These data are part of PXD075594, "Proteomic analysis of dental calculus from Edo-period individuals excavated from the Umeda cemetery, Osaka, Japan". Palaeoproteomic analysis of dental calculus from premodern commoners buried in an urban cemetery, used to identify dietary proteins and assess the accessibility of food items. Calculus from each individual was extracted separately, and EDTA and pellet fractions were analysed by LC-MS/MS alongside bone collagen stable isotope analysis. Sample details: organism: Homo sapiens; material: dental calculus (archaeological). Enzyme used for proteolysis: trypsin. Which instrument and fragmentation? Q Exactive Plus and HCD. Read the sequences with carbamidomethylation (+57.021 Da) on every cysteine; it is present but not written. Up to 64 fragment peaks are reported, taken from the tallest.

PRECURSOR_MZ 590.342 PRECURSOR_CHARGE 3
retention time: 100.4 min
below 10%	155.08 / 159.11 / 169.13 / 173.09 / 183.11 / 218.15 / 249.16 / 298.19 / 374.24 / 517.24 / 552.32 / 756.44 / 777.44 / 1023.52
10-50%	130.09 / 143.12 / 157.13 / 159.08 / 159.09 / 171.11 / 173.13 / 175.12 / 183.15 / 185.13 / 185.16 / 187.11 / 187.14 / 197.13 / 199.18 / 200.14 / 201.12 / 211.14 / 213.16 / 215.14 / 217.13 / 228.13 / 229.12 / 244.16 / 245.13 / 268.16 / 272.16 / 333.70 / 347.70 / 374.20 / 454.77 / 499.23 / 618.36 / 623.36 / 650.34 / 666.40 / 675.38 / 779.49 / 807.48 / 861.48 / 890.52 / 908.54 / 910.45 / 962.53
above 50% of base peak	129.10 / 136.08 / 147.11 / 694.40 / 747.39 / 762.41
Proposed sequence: GARGPLAAITVSGPFGAVK
Reliability: 95%
Modified residues: none | Molecular formula: C80H133N23O22 | Monoisotopic mass: 1767.9996 Da | Matched intensity: 46% | Bonds covered: 11 of 18 | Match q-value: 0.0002 | Observed mass: 1768.004 Da | Order taken from the database: G1-L6, P14-F15, A17-V18
What each peak is:
* 129.10 = y1-H2O
* 130.09 = y1-NH3
* 147.11 = y1
* 159.11 = y3^2
* 228.13 = internal GAV
* 268.16 = internal GPL
* 347.70 = b8^2
* 374.24 = y4
* 454.77 = b10^2
* 552.32 = b6
* 618.36 = y6
* 623.36 = b7
* 666.40 = a8
* 675.38 = y7
* 694.40 = b8
* 762.41 = y8
* 807.48 = b9
* 861.48 = y9
* 890.52 = b10-H2O
* 908.54 = b10
* 962.53 = y10